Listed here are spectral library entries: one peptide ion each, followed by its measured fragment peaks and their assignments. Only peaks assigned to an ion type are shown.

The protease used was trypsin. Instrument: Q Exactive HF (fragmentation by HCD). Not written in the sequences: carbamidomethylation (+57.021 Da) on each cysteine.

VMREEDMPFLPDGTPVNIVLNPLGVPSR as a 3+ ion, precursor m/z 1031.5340
120.081 85 imm(F)
169.134 31 int. PV-CO
175.119 64 y1
186.123 16 int. VN-CO
197.129 27 int. PV
212.103 23 int. NP
213.089 16 int. PD
214.119 15 int. VN
228.135 20 int. NI
245.129 22 y2-NH3
270.109 16 int. PDG
311.173 38 int. PVN
359.206 68 y3
371.155 26 int. PDGT
424.258 22 int. PVNI
515.297 23 y5
725.433 92 y7
760.329 47 b6
839.477 64 y8
952.560 69 y9
1051.631 77 y10
1135.492 48 b9
1164.720 20 y11
1248.577 100 b10
1278.756 32 y12
1474.880 54 y14
1618.732 24 b14
Reliability: 0.99

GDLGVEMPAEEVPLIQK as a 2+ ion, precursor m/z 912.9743
129.102 33 y1-H2O
130.086 4 y1-NH3
147.113 9 y1
157.096 16 int. GV
171.113 5 int. LG
183.149 6 int. PL-CO
211.144 8 int. PL
229.119 11 int. DL
242.151 6 int. IQ
257.162 9 y2-H2O
258.145 18 a3
270.181 5 int. LGV
275.171 18 y2
286.139 20 b3
298.142 12 int. PAE
315.168 4 a4
324.227 7 int. PLI
325.150 5 b4-H2O
343.162 29 b4
358.159 4 int. EEV
388.255 10 y3
399.225 10 int. LGVE
414.233 13 a5
424.220 4 b5-H2O
427.179 18 int. PAEE
442.232 12 b5
452.290 8 int. PLIQ
501.338 4 y4
526.252 25 int. PAEEV
543.280 6 a6
553.259 5 b6-H2O
571.271 11 b6
598.393 100 y5
697.469 10 y6
702.321 4 b7
826.501 4 y7
955.552 4 y8
1123.635 47 y10
1254.671 12 y11
1383.719 9 y12
Reliability: 0.99